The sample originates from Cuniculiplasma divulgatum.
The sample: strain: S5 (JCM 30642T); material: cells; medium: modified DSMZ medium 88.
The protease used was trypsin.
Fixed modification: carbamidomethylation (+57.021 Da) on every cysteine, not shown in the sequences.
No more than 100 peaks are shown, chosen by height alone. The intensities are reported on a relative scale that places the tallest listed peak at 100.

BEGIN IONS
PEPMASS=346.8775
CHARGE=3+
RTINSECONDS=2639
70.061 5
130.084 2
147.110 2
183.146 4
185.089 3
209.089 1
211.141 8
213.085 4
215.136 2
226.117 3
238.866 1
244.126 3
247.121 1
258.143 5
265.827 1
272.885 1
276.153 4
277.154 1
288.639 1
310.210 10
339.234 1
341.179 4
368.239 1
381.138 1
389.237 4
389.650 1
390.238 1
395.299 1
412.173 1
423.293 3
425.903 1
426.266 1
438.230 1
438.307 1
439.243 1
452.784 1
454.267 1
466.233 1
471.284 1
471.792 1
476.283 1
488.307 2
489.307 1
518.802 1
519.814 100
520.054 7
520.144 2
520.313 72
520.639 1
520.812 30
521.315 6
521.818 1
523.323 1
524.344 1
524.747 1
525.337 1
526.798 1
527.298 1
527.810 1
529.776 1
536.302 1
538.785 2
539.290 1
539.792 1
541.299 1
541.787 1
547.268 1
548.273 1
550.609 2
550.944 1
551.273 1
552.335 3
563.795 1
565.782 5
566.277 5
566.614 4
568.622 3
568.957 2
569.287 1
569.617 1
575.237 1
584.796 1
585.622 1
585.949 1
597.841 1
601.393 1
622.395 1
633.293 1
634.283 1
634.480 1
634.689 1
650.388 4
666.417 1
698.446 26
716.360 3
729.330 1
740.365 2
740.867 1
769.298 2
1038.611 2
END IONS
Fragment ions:
- y1 +K, 147.11
- y2 +E, 276.15
- y3 +I, 389.24
- y4 +V, 488.31
- y5 +L, 601.39
- y6 +P, 698.45
- y8 2+ +DK, 471.28
- b2 +PD, 213.09
- b3 +K, 341.18
- b4 +P, 438.23
- b6 +LV, 650.39
- y1-NH3, 130.08
- y2-H2O, 258.14
- a2, 185.09
- parent, 1038.61
- int(PLV), 310.21
- int(KPL), 339.23
- int(PLVI), 423.29
- int(KPLV), 438.31
- int(PLVIE), 552.34
- y2 isotope, 277.15
- y3 isotope, 390.24
- y4 isotope, 489.31
Top candidate: PDKPLVIEK (high, 99%)
Modifications: none | Molecular formula: C48H83N11O14 | Calculated monoisotopic mass: 1037.6121 Da | Mass error: -1.4 ppm | Share of listed intensity explained: 21% | Cleavages seen: 8 of 8 | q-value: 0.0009 | Source protein: Elongation factor 1-alpha (tuf, A0A1N5VKZ6) | Measured neutral mass: 1037.611 Da | Peptide ends: one end was not made by the enzyme | Order not fixed by the main ion series: none